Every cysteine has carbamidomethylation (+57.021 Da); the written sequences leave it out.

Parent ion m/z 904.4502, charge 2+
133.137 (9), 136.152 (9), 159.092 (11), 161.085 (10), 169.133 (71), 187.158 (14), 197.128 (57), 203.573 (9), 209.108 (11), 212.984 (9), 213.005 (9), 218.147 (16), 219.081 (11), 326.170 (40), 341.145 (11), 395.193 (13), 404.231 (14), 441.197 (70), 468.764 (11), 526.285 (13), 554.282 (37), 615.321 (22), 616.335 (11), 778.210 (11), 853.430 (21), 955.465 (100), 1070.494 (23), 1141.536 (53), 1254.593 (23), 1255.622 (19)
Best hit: PVEDLLADPENPNWAK, 99%
Molecular formula: C81H122N20O27
Calculated monoisotopic mass: 1806.8788 Da
Matched intensity: 79%
Bonds covered: 10 of 15
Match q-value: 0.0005
Protein match: Alanine--tRNA ligase (LOC112278428, A0A2K1IB12)
Position in protein: 714-729
Protein's organism: Physcomitrium patens
Neutral mass: 1806.886 Da
Residues the ladder does not order: P1-V2, P9-N11, P12-N13, A15-K16
Fragment ions: 955.465: y8, 169.133: a2, 441.197: b4, 197.128: b2, 1141.536: y10, 326.170: b3, 554.282: b5, 1254.593: y11, 1070.494: y9, 615.321: y5, 853.430: b8, 218.147: y2, 404.231: y3, 526.285: a5, 159.092: immonium W, 341.145: int(PEN)

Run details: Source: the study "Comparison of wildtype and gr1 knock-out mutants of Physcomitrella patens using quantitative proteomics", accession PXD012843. Taxonomy: Physcomitrium patens. Sample details: material: protonema; treatment: high light; time: 1 h; mixed genotypes: wild type background (plastid roGFP2 sensor line) and gr1 knockout. The digest was prepared with trypsin. The measurements used Q Exactive as the mass spectrometer and HCD for fragmentation.